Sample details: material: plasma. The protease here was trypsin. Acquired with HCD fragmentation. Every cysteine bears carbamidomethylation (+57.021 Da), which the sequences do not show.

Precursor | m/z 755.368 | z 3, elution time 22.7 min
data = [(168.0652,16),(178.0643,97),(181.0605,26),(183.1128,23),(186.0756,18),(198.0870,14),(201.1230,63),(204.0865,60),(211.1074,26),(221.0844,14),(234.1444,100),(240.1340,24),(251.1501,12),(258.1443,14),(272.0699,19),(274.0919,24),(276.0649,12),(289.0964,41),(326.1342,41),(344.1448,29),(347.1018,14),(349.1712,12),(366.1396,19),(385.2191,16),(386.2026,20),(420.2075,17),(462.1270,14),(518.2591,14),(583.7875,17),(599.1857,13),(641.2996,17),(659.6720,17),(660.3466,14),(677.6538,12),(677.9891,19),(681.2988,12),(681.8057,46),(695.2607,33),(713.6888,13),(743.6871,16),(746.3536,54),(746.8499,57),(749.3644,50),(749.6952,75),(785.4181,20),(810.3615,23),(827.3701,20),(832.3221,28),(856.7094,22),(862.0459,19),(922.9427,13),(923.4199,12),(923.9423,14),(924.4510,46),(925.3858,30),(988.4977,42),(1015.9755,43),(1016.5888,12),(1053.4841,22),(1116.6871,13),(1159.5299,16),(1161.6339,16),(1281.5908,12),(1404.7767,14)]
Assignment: CQKGFVLRGSSVIHCDADSK
ID confidence: 90%
Modified residues: only the fixed ones; Elemental formula: C94H154N30O31S2; Calculated monoisotopic mass: 2263.0838 Da; Intensity explained: 34%; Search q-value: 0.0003; Measured neutral mass: 2263.082 Da
Fragment matches: 234.1444 = y2 | 272.0699 = b2-NH3 | 289.0964 = b2 | 347.1018 = int. CDA | 349.1712 = y3 | 420.2075 = y4 | 462.1270 = int. CDAD | 660.3466 = b12^2 | 695.2607 = y6 | 749.3644 = prec-H2O^3 | 749.6952 = prec-NH3^3 | 785.4181 = b14^2 | 832.3221 = y7 | 922.9427 = b16^2 | 924.4510 = y17^2 | 988.4977 = y18^2 | 1015.9755 = b18^2